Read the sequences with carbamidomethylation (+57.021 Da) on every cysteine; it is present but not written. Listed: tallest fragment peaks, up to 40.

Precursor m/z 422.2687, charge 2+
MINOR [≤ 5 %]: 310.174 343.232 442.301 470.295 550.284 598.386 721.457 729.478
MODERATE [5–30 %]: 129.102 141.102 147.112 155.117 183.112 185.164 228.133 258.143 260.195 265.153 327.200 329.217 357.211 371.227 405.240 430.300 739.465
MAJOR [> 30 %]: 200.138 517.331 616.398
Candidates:
1. NLVSGLIK | 99%
Elemental formula: C38H70N10O11; Cleavages seen: 6 of 7; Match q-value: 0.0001; Observed mass: 842.523 Da
Fragment annotation: 200.138: a2, 616.398: y6, 517.331: y5, 260.195: y2, 258.143: internal-SGL, 228.133: b2, 147.112: y1, 357.211: internal-LVSG, 430.300: y4, 129.102: y1-H2O, 371.227: internal-SGLI, 327.200: b3, 310.174: b3-NH3, 598.386: y6-H2O, 729.478: y7

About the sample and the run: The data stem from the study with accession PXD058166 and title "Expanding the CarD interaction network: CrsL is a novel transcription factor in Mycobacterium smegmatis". Derived from Mycolicibacterium smegmatis. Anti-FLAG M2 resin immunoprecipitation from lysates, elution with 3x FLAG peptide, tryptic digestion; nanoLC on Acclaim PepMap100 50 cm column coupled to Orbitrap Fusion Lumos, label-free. Experimental condition: material: cells; genotype: ApeB-FLAG; treatment: anhydrotetracycline induction; dose: 10 ng/mL anhydrotetracycline; time: stationary phase (24 h); medium: Middlebrook 7H9 with 0.2% glycerol and 0.05% Tween 80; extract: anti-FLAG immunoprecipitation eluate. Protein digestion was performed with trypsin. For these measurements the instrument was Orbitrap Fusion Lumos and fragmentation was done by HCD.